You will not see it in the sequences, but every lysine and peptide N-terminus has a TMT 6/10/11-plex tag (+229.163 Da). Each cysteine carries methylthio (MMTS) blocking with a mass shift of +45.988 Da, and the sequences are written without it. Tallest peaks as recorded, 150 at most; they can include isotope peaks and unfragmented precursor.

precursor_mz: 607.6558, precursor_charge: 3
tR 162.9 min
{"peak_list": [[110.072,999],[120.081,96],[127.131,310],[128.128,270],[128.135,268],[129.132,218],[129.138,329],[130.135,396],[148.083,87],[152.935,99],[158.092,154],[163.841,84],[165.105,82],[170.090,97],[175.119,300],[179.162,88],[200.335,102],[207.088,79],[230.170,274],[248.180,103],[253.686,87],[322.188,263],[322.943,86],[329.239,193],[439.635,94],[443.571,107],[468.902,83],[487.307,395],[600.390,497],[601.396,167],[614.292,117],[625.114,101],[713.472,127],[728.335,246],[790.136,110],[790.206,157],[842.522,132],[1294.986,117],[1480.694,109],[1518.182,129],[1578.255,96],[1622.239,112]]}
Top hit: VTGLIENHNYEFR
Match confidence: 99%
Also possible: none
PTMs: only the fixed ones
Monoisotopic mass: 1819.9420 Da
Precursor error: +2.0 ppm
Intensity explained: 72%
Bonds covered: 9 of 12
Annotation: 110.072 H immonium, 120.081 F immonium, 127.131 tag reporter, 128.128 tag reporter, 128.135 tag reporter, 129.132 tag reporter, 129.138 tag reporter, 130.135 tag reporter, 158.092 y1-17, 175.119 y1, 230.170 cleaved tag, 322.188 y2, 329.239 b1, 487.307 b3, 600.390 b4, 601.396 b4 iso1, 614.292 y4, 713.472 b5, 728.335 y5, 842.522 b6

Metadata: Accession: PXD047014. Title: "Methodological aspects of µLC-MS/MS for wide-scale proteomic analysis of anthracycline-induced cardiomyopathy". The specimen is from Oryctolagus cuniculus. Sample details: strain: New Zealand White; material: left ventricular myocardium; tmt channels: daunorubicin-treated and saline control, 3 animals each. Digestion of the proteins employed trypsin. Instrument: Q Exactive (fragmentation by HCD).